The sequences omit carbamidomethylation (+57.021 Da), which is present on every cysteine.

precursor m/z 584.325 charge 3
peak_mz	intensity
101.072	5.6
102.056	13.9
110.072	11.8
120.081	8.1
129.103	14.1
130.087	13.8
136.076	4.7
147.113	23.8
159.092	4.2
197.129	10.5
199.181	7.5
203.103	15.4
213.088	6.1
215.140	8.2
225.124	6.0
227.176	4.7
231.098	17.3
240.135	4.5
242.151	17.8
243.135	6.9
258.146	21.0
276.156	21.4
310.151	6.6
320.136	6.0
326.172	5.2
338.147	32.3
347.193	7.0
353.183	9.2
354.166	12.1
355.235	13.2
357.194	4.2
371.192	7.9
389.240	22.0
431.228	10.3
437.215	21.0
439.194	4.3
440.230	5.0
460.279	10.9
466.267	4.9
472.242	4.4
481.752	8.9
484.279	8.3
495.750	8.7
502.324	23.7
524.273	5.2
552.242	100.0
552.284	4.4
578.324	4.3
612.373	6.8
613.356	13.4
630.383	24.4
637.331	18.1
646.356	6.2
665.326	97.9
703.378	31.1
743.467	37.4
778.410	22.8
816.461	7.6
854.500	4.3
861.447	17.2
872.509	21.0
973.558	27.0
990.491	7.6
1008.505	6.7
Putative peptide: (ac)-ASHVDLLTELQLLEK - very strong
Backbone bonds with an ion: 12 of 14 | Protein: Protein phosphatase 1 regulatory inhibitor subunit 16B (PPP1R16B, Q96T49) | Position in protein: 2-16 | Species: Homo sapiens | Residues whose order the peaks leave open: A1-H3
Fragment assignments: 147.113 = y1, 276.156 = y2, 389.240 = y3, 502.324 = y4, 630.383 = y5, 743.467 = y6, 872.509 = y7, 973.558 = y8, 338.147 = b3, 437.215 = b4, 552.242 = b5, 665.326 = b6, 778.410 = b7, 440.230 = b8^2, 1008.505 = b9, 129.103 = y1-H2O, 130.087 = y1-NH3, 258.146 = y2-H2O, 612.373 = y5-H2O, 613.356 = y5-NH3, 854.500 = y7-H2O, 320.136 = b3-H2O, 861.447 = b8-H2O, 431.228 = b8-H2O^2, 990.491 = b9-H2O, 495.750 = b9-H2O^2, 310.151 = a3, 637.331 = a6, 578.324 = p-H2O^3, 197.129 = int. LT-H2O, 199.181 = int. LL-CO, 203.103 = int. TE-CO, 213.088 = int. TE-H2O, 215.140 = int. LT, 225.124 = int. EL-H2O, 227.176 = int. LL, 231.098 = int. TE, 242.151 = int. LQ, 243.135 = int. EL, 353.183 = int. ELQ-H2O, 355.235 = int. LQL, 371.192 = int. ELQ, 439.194 = int. SHVD, 472.242 = int. TELQ, 484.279 = int. ELQL, 101.072 = imm Q, 102.056 = imm E, 110.072 = imm H

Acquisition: The sample was obtained from Homo sapiens. The sample: material: kidney tissue; method: LC-MS/MS, Q Exactive HF. Proteolysis was carried out with trypsin. Fragmentation mode: HCD.